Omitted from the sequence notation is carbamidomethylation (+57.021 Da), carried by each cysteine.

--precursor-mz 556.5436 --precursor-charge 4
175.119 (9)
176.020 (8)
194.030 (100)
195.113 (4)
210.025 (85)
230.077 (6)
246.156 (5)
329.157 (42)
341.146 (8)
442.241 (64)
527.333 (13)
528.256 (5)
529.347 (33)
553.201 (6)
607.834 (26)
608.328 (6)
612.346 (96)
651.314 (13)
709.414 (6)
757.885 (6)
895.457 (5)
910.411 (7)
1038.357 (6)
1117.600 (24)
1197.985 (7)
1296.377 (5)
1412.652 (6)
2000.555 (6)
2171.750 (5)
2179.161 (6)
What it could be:
1. RGDIIGPADNPPAVAKEFEAR, probability 99%
Precursor mass error: +0.4 ppm
Share of listed intensity explained: 50%
Cleavages seen: 10 of 20
From protein: Elongation factor 1-alpha (ef1a, A0A060HQ54)
Position in protein: 310-330
Stretches of unproven order: R1-D3, I5-G6, A8-D9, P12-K16, E17-E19
Peak labels:
175.119 (9) "y1"
176.020 (8) "n/a"
194.030 (100) "n/a"
195.113 (4) "int(PP)"
210.025 (85) "n/a"
230.077 (6) "int(DN)"
246.156 (5) "y2"
329.157 (42) "b3"
341.146 (8) "int(GPAD)"
442.241 (64) "b4"
527.333 (13) "n/a"
528.256 (5) "n/a"
529.347 (33) "n/a"
553.201 (6) "n/a"
607.834 (26) "y11²⁺"
608.328 (6) "n/a"
612.346 (96) "b6"
651.314 (13) "y5"
709.414 (6) "n/a"
757.885 (6) "y14²⁺"
895.457 (5) "b9"
910.411 (7) "n/a"
1038.357 (6) "n/a"
1117.600 (24) "y10"
1197.985 (7) "n/a"
1296.377 (5) "n/a"
1412.652 (6) "n/a"
2000.555 (6) "n/a"
2171.750 (5) "n/a"
2179.161 (6) "n/a"

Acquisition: Sample from Nitrososphaera viennensis EN76. The sample: strain: EN76; material: cells; treatment: copper limitation (TETA chelator); time: 13 days; extract: TRIzol protein extract. The proteins underwent trypsin digestion. Acquisition was done on Q Exactive Plus. Fragment m/z values are singly charged equivalents where a charge could be assigned, and as recorded otherwise.